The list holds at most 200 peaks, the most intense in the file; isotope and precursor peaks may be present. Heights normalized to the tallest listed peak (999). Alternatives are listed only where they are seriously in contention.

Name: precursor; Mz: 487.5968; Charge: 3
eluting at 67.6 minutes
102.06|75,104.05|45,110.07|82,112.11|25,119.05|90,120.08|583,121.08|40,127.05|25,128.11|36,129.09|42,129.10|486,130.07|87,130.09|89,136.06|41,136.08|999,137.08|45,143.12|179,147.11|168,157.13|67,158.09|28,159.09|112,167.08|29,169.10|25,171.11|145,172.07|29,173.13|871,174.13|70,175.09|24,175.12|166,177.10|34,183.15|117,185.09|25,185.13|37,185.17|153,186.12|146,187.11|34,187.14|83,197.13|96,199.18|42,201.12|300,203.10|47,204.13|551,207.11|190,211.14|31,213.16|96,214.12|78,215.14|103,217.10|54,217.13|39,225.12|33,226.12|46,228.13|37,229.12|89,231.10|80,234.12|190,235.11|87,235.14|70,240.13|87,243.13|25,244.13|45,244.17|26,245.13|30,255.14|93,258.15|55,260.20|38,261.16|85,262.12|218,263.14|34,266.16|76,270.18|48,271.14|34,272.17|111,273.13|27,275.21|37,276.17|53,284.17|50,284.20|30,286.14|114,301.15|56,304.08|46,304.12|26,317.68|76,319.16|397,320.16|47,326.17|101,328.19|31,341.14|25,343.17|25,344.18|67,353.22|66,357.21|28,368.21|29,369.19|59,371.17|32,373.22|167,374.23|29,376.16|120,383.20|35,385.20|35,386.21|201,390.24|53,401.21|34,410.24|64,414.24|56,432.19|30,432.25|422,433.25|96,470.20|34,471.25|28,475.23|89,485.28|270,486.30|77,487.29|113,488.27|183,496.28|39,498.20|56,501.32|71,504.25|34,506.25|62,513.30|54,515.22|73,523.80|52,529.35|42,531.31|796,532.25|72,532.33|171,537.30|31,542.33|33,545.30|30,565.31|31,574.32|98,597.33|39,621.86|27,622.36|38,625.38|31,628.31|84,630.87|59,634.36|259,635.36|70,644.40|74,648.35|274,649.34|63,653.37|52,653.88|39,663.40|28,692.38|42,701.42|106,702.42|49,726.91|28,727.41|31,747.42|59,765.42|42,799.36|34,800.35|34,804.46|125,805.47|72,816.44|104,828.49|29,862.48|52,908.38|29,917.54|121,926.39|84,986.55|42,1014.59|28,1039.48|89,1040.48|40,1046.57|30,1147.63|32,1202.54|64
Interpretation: NFNVGLDGIVLDGK
Probability: 99%
Modified residues: none | Calculated monoisotopic mass: 1459.7671 Da | Share of listed intensity explained: 34% | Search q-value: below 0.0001 | Stretches of unproven order: N1-F2, G5-L6
Matched peaks: y1 +K at 147.11 | y2 +G at 204.13 | y3 +D at 319.16 | y4 +L at 432.25 | y5 +V at 531.31 | y5++ at 266.16 | y6 +I at 644.40 | y7 +G at 701.42 | y8 +D at 816.44 | y10 +GL at 986.55 | b2 +NF at 262.12 | b3 +N at 376.16 | b4 +V at 475.23 | y1-H2O at 129.10 | y1-NH3 at 130.09 | y2-H2O at 186.12 | y2-NH3 at 187.11 | y3-H2O at 301.15 | y4-H2O at 414.24 | y5-H2O at 513.30 | b5-NH3 at 515.22 | b6-NH3 at 628.31 | b8-NH3 at 800.35 | a2 at 234.12 | internal VGL at 270.18 | internal NVG at 271.14 | internal GLD at 286.14 | internal VLD at 328.19 | immonium F at 120.08 | immonium F 13C at 121.08 | y3 13C at 320.16 | y4 13C at 433.25 | y7 13C at 702.42

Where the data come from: The sample originates from Maribacter sp. MAR_2009_72. Recorded for this sample: strain: MAR_2009_72 (DSM 29384); material: cells; medium: HaHa_100V with 0.3 g/L casamino acids; treatment: galactose; dose: 2 g/L; time: harvest at OD600 0.25. Proteolysis: trypsin. Instrument = Q Exactive HF; fragmentation = HCD.